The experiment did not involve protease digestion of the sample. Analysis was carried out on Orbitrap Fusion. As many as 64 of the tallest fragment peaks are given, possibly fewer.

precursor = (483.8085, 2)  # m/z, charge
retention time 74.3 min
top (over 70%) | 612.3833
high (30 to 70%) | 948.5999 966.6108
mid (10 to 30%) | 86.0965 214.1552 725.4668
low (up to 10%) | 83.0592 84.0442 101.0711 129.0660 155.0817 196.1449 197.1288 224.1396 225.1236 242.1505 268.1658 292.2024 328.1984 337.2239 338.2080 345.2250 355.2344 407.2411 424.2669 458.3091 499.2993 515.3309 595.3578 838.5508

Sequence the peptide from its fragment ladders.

Precursor at m/z 483.8085 and 2+, hence neutral mass 965.602 Da.

y series (read from the C-terminus; start 19.018, water plus a proton):
y? 345.2250: +326.2072 = residues left unassigned
y? 458.3091: +113.0841 = L/I
y? 515.3309: +57.0218 = G
y? 612.3833: +97.0524 = P
y? 725.4668: +113.0835 = L/I
y? 838.5508: +113.0840 = L/I
Remainder from the last y ion to MH+: 128.06 = Q

Beginning at a proton (1.007), read the b ions from the N-terminus:
b2 242.1505: +241.1432 = perhaps L/I + Q (order unknown)
b3 355.2344: +113.0839 = L/I

Sequence with mass gaps: QLLPGL[326.2072]. Any L could be I.

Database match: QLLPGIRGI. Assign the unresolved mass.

326.2072 = RGI (calculated 326.207)
Peptide mass: 965.602 Da (calculated).

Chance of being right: 0.99
Fragment matches: 345.2250 y3 | 458.3091 y4 | 515.3309 y5 | 612.3833 y6 | 725.4668 y7 | 838.5508 y8 | 242.1505 b2 | 355.2344 b3 | 328.1984 y3-NH3 | 595.3578 y6-NH3 | 224.1396 b2-H2O | 225.1236 b2-NH3 | 337.2239 b3-H2O | 338.2080 b3-NH3 | 101.0711 a1 | 214.1552 a2 | 966.6108 precursor | 155.0817 internal PG | 268.1658 internal LPG | 424.2669 internal PGIR | 84.0442 immonium Q-NH3 | 86.0965 immonium L/I